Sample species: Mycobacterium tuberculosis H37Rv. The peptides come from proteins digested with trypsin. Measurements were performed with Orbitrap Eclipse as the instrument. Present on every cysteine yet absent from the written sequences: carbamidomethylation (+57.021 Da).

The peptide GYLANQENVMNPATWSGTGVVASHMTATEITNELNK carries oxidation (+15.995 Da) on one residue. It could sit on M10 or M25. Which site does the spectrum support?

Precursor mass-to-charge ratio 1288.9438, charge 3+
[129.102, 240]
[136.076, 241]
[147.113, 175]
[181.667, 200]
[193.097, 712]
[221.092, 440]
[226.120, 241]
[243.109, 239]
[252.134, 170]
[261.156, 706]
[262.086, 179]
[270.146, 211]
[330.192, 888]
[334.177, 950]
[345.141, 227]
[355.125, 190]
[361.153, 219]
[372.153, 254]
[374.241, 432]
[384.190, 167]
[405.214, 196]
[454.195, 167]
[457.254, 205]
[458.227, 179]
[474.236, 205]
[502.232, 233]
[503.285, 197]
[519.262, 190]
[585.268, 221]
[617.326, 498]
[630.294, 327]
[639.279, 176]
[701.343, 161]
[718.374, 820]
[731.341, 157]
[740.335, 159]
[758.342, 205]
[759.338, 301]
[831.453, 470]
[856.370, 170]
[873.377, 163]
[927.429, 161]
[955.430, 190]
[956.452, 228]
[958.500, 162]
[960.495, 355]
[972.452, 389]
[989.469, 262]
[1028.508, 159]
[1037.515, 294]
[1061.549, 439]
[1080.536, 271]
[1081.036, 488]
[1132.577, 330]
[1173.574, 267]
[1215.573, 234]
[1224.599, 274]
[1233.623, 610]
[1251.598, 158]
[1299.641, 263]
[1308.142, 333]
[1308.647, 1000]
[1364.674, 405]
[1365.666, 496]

Ion evidence (y21²⁺ at 1080.536, y22²⁺ at 1173.574 and y25²⁺ at 1308.142) fits M10, not M25. Modified at M10: GYLANQENVM[Oxidation]NPATWSGTGVVASHMTATEITNELNK.

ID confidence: confident
Peak assignments:
147.113	y1
261.156	y2
374.241	y3
503.285	y4
617.326	y5
718.374	y6
831.453	y7
960.495	y8
1061.549	y9
1132.577	y10
1233.623	y11
1364.674	y12
1080.536	y21²⁺
1173.574	y22²⁺
1308.142	y25²⁺
221.092	b2
334.177	b3
405.214	b4
989.469	b9
129.102	y1-H2O
701.343	y6-NH3
1028.508	y20-NH3²⁺
1299.641	y25-NH3²⁺
502.232	b5-NH3
630.294	b6-NH3
758.342	b7-H2O
759.338	b7-NH3
873.377	b8-NH3
972.452	b9-NH3
193.097	a2
243.109	int NQ
252.134	int PAT-H2O
262.086	int M[Oxidation]N
270.146	int PAT
345.141	int TNE
361.153	int NVM[Oxidation]
372.153	int NQE
384.190	int NPAT
458.227	int EITN
136.076	imm. Y
1081.036	y21²⁺+i
1308.647	y25²⁺+i
1365.666	y12+i